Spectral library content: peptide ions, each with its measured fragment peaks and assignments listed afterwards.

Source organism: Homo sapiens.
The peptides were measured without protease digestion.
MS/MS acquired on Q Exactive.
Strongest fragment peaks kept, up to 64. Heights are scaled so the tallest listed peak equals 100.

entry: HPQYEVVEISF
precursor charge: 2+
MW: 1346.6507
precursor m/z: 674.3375
120.077 11.5%
129.102 5.1%
132.102 2.3%
136.062 1.6%
136.076 6.6% (imm(Y))
152.057 1.4%
165.055 1.7%
166.086 24.2% (y1)
169.133 1.4%
173.128 2.3% (IS-CO internal)
182.081 3.2%
201.123 7.7% (IS internal)
207.113 6.7%
215.139 2.6%
225.124 1.5%
229.118 5.5% (EV internal)
235.120 15.3% (b2)
251.102 1.6%
253.118 41.9% (y2)
259.109 1.5%
293.114 3.4% (YE internal)
294.145 2.0%
312.155 4.7%
330.140 1.6%
345.167 6.6% (b3-H2O)
377.679 2.1% (b6++)
386.115 1.4%
421.173 1.7% (QYE internal)
451.231 2.0%
485.260 1.6%
491.735 2.4% (b8++)
493.417 2.6%
518.226 4.2% (PQYE internal)
520.240 2.0% (QYEV internal)
526.239 1.4% (b4)
617.287 6.4%
618.300 1.8%
637.268 2.9% (b5-H2O)
655.281 8.8% (b5)
708.347 1.8%
716.357 2.8% (PQYEVV internal)
724.260 1.7%
726.354 2.9% (a6)
736.341 7.6% (b6-H2O)
748.344 2.3%
751.250 3.2%
754.352 43.8% (b6)
825.421 2.5% (a7)
835.407 12.5% (b7-H2O)
845.401 9.6%
853.422 45.8% (b7)
936.451 4.8%
947.425 3.4%
954.468 5.4% (a8)
964.453 42.6% (b8-H2O)
982.460 100.0% (b8)
1007.048 1.7%
1032.535 1.8%
1049.543 2.9%
1067.551 4.5% (a9)
1077.529 10.5% (b9-H2O)
1095.539 18.0% (b9)
1164.555 2.5% (b10-H2O)
1182.577 2.6% (b10)
Chance of being right: 99%

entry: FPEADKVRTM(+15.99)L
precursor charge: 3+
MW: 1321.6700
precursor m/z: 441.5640
120.075 29.5%
129.102 3.7%
132.102 4.9% (y1)
171.149 1.7%
199.107 5.7%
216.124 1.9%
226.118 1.4%
227.103 8.8%
229.154 1.4%
284.683 1.7%
298.139 3.1% (PEA internal)
311.711 1.6%
326.208 3.5%
331.703 1.5%
334.727 6.6%
355.181 1.3%
355.873 1.6%
382.230 1.6% (y6++)
385.225 1.7%
386.534 1.4%
413.167 5.9% (PEAD internal)
433.259 2.6%
443.261 2.8%
472.288 1.5% (y4-CH4SO)
476.767 1.6%
485.285 1.5%
489.248 1.4%
536.287 9.3% (y4)
554.304 3.2%
557.302 4.0%
571.358 3.8% (y5-CH4SO)
579.305 1.3% (y10-H2O++)
585.377 2.6%
605.296 1.3%
635.352 9.1% (y5)
654.402 1.8%
685.384 4.3%
699.424 2.9%
750.537 2.7%
753.511 4.8%
763.449 4.5% (y6)
767.491 1.5%
782.497 5.8%
784.453 1.8%
814.482 1.6% (y7-CH4SO)
853.528 4.3%
864.538 9.2%
878.477 8.8% (y7)
881.569 100.0%
885.515 6.2% (y8-CH4SO)
949.509 21.5% (y8)
980.515 6.5%
996.538 7.2%
998.531 5.2%
1014.559 14.4% (y9-CH4SO)
1044.503 7.5%
1060.542 10.2% (y9-H2O)
1062.520 10.2%
1078.554 20.9% (y9)
1109.606 6.5%
1111.609 62.6% (y10-CH4SO)
1129.604 6.6%
1175.606 95.7% (y10)
1190.699 1.9%
Chance of being right: 99%

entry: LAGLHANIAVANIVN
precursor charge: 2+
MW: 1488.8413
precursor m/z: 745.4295
126.709 5.3%
132.101 6.0%
133.061 5.6% (y1)
136.075 5.8%
186.087 15.3% (AN internal)
191.707 5.6%
232.130 25.7% (y2)
431.249 13.3% (b9++)
444.468 8.0%
481.286 9.2%
483.711 8.9%
490.255 12.7%
493.257 11.2%
516.301 16.4% (b11++)
573.826 10.4%
677.375 20.1% (b7)
723.632 9.1%
776.900 9.3%
790.456 25.6% (b8)
847.490 12.8%
861.494 53.8% (b9)
960.556 84.7% (b10)
1031.598 27.7% (b11)
1125.273 11.7%
1145.642 100.0% (b12)
1258.732 60.2% (b13)
1423.594 12.6%
Chance of being right: 99%

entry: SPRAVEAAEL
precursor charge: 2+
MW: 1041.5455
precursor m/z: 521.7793
132.102 19.2% (y1)
141.102 2.4%
143.081 2.5% (AA internal)
167.055 3.8%
169.097 3.6%
185.092 2.3% (b2)
197.128 7.9%
201.087 8.8% (EA internal)
223.063 2.3%
229.154 4.5%
243.134 31.7% (y2-H2O)
261.145 2.9% (y2)
263.139 4.2%
299.061 12.0%
301.059 13.4%
320.673 2.1% (b6++)
391.712 2.4% (b8++)
417.034 4.9%
449.239 2.0%
457.221 3.0%
481.247 3.0%
482.755 2.0%
490.260 2.6%
493.325 6.9%
511.302 5.4% (b5)
513.765 10.1%
559.288 2.5%
624.345 4.0% (PRAVEA internal)
640.340 27.3% (b6)
665.340 1.9%
683.382 9.5% (a7)
687.354 2.7%
690.375 2.5%
692.938 3.6%
693.367 2.0% (b7-H2O)
695.373 5.1%
711.378 68.0% (b7)
721.044 2.3%
724.400 2.3%
746.404 2.2%
754.423 26.2% (a8)
764.408 2.6% (b8-H2O)
769.393 2.2%
782.414 100.0% (b8)
785.323 7.4%
819.428 4.0%
840.424 3.7%
846.465 5.2%
859.435 2.7%
868.391 2.1%
869.387 4.7%
875.448 2.3%
883.466 10.4% (a9)
884.458 3.6%
896.407 4.6%
898.407 2.9%
911.458 75.0% (b9)
926.407 4.7%
929.506 3.2%
943.522 12.1%
972.486 5.3%
993.448 13.8%
998.504 3.8%
1023.455 3.2%
Chance of being right: 99%